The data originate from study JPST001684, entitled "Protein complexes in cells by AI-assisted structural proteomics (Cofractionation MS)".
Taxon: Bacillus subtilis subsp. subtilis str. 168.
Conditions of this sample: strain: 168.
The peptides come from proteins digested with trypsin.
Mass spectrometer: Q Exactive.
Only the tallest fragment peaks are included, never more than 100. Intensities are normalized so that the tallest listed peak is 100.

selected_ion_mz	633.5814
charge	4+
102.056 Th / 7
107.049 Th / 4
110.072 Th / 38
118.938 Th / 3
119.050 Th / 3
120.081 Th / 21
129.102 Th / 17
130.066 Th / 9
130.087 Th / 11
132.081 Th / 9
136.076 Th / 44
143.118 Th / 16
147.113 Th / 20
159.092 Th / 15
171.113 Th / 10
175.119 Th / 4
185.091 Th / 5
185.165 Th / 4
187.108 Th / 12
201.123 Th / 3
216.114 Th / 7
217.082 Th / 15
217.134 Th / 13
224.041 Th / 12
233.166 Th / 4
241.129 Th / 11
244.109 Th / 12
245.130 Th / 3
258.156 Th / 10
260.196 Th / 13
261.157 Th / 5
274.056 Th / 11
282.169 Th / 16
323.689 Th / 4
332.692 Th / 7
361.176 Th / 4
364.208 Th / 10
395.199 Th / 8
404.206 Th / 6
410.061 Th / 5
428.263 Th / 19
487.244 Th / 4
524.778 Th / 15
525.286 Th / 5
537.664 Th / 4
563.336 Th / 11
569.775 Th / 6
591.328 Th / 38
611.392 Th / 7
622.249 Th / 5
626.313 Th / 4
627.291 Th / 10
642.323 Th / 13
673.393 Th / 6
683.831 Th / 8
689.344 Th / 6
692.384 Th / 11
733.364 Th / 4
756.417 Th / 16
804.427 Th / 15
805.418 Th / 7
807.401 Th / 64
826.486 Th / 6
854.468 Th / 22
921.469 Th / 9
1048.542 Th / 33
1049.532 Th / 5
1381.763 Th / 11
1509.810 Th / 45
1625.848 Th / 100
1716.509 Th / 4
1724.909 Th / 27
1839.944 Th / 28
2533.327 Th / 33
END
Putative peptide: TRLGYTDVDEWREWLTHILK (confidence 0.99)
Modifications: none; Elemental formula: C116H175N31O33; Precursor mass error: -0.1 ppm; Bond coverage: 10 of 19; Organism: Bacillus subtilis; Neutral mass: 2530.296 Da; Order not fixed by the main ion series: T1-R2, L3-G4, D9-E10, W11-L15, T16-I18
Fragment assignments: 102.056 is imm. E, 110.072 is imm. H, 129.102 is y1-H2O, 130.087 is y1-NH3, 136.076 is imm. Y, 143.118 is int LG-CO, 147.113 is y1, 159.092 is imm. W, 171.113 is int LG, 217.082 is int TD, 241.129 is b2-NH3, 258.156 is b2, 260.196 is y2, 395.199 is b7-H2O++, 404.206 is b7++, 428.263 is b4, 591.328 is b5, 611.392 is y5, 692.384 is b6, 804.427 is y12-H2O++, 807.401 is b7, 1381.763 is y10, 1625.848 is y12, 1724.909 is y13, 1839.944 is y14